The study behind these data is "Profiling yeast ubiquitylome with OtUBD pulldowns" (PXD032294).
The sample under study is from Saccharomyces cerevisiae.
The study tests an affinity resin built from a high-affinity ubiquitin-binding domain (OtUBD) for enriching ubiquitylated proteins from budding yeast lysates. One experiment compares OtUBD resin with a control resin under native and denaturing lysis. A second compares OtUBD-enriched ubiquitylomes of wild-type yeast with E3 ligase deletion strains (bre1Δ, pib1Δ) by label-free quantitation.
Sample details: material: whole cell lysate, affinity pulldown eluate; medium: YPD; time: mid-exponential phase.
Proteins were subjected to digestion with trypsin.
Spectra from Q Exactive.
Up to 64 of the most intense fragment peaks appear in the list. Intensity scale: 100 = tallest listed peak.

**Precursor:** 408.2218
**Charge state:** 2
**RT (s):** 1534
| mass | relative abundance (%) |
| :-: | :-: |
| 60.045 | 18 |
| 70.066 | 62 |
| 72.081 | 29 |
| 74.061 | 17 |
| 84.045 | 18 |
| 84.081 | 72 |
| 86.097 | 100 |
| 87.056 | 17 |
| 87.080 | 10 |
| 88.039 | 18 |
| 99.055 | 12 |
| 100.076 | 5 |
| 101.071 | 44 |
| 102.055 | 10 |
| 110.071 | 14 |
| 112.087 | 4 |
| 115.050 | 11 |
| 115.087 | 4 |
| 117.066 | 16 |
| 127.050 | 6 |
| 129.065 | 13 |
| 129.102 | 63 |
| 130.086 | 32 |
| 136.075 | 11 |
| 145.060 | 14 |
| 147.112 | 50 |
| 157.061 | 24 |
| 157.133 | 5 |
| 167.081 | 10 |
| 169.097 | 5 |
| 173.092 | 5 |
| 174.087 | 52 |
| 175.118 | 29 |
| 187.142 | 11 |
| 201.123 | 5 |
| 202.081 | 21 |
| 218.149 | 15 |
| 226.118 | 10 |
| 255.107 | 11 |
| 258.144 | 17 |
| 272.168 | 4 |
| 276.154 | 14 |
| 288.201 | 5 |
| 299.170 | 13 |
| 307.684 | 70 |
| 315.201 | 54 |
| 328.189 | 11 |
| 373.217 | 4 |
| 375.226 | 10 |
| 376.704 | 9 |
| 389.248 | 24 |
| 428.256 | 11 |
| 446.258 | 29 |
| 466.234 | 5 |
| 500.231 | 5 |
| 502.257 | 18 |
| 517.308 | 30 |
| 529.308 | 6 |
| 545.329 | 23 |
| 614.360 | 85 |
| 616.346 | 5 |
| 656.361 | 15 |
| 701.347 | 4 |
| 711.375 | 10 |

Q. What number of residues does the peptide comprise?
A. It has 7 residues.

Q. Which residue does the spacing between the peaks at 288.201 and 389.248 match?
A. The spacing comes out at 101.047. That corresponds to threonine (T), residue mass 101.048.

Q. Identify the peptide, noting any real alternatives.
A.
  NSPQTIR (98%)

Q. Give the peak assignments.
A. 175.118: y1; 288.201: y2; 389.248: y3; 517.308: y4; 614.360: y5; 307.684: y5^2; 202.081: b2; 299.170: y5-17^2; 87.056: a1; 174.087: a2; 60.045: immonium S; 70.066: immonium P; 74.061: immonium T; 84.045: immonium Q-17; 86.097: immonium L/I; 101.071: immonium Q; 112.087: immonium R-17

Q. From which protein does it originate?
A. Trehalose-phosphatase (TPS2, P31688), residues 388 to 394.

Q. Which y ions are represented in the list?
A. y1, y2, y3, y4 and y5.